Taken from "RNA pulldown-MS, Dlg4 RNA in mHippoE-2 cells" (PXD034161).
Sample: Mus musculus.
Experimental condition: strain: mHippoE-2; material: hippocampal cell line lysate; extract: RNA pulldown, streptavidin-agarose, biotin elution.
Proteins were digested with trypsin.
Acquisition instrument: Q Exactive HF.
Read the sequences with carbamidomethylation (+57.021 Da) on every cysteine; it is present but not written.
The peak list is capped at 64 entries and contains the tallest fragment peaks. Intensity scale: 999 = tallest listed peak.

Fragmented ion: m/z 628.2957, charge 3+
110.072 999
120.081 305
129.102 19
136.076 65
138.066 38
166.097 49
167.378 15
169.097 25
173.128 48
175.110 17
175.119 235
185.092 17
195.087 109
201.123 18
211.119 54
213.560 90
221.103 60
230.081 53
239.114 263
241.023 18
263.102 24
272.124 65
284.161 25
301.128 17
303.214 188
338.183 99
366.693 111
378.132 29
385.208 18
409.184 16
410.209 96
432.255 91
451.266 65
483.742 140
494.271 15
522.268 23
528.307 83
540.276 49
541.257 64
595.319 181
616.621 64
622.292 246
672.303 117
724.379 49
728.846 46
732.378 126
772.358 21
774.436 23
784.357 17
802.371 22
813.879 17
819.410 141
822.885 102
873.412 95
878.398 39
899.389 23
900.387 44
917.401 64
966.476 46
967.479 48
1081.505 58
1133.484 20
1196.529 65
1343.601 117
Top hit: HTTSIFDDFSHYEKR
Conf.: near certain, 99%
Monoisotopic mass: 1881.8646 Da | Precursor error: +0.4 ppm | Matched intensity: 81% | Cleavages seen: 14 of 14 | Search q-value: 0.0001 | Neutral mass: 1881.865 Da | Order taken from the database: none
Peak identities:
immonium H: 110.072
immonium F: 120.081
immonium Y: 136.076
internal SI-CO: 173.128
y1: 175.119
internal SI: 201.123
a2: 211.119
b2-H2O: 221.103
b2: 239.114
internal FD: 263.102
internal HY: 301.128
y2: 303.214
y5 2+: 366.693
internal FDD: 378.132
b4-H2O: 409.184
y6 2+: 410.209
y3: 432.255
y7 2+: 483.742
b5-H2O: 522.268
b5: 540.276
y8 2+: 541.257
y4: 595.319
prec-H2O 3+: 622.292
y10 2+: 672.303
y11 2+: 728.846
y5: 732.378
y12 2+: 772.358
b7-H2O: 784.357
b7: 802.371
y13-H2O 2+: 813.879
y6: 819.410
y13 2+: 822.885
y14 2+: 873.412
b8-H2O: 899.389
b8: 917.401
y7: 966.476
y7 isotope: 967.479
y8: 1081.505
b10-H2O: 1133.484
y9: 1196.529
y10: 1343.601